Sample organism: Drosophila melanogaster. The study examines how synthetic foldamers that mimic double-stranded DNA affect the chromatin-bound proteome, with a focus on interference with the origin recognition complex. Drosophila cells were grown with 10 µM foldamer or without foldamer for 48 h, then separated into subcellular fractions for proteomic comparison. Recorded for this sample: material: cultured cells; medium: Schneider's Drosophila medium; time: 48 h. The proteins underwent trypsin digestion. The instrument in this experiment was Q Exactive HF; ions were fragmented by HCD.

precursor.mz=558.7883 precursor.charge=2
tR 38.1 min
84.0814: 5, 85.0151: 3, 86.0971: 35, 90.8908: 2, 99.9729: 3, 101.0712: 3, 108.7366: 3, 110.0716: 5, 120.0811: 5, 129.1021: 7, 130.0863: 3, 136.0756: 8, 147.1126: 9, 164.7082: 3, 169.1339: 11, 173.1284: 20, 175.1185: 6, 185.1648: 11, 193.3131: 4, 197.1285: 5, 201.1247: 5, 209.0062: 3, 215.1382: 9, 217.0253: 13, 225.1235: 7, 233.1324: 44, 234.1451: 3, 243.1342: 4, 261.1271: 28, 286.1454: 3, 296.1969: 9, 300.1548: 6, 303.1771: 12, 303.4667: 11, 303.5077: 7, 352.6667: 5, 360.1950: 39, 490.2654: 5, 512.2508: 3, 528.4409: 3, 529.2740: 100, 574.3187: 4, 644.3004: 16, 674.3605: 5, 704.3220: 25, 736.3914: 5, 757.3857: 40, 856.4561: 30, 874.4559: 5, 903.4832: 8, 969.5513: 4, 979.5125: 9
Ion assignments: {"Imm-L/I": 86.0971, "Imm-Q": 101.0712, "y1": 175.1185, "b2-CH4SO": 197.1285, "a2": 233.1324, "b2": 261.1271, "b3-CH4SO": 296.1969, "y2": 303.1771, "b3": 360.1950, "y4-NH3": 512.2508, "y4": 529.2740, "y5": 644.3004, "y6": 757.3857, "y7": 856.4561}
ID: M(ox)LVIDPEQR
Probability: 99%
Mods: oxidation on M1; Chemical formula: C47H81N13O16S; Calculated mass: 1115.5645 Da; Mass error: -2.2 ppm; Matched intensity: 60%; Backbone bonds with an ion: 6 of 8; Protein match: Stress-activated protein kinase JNK (bsk, P92208); Location: 300-308; Order taken from the database: M1-L2, P6-E7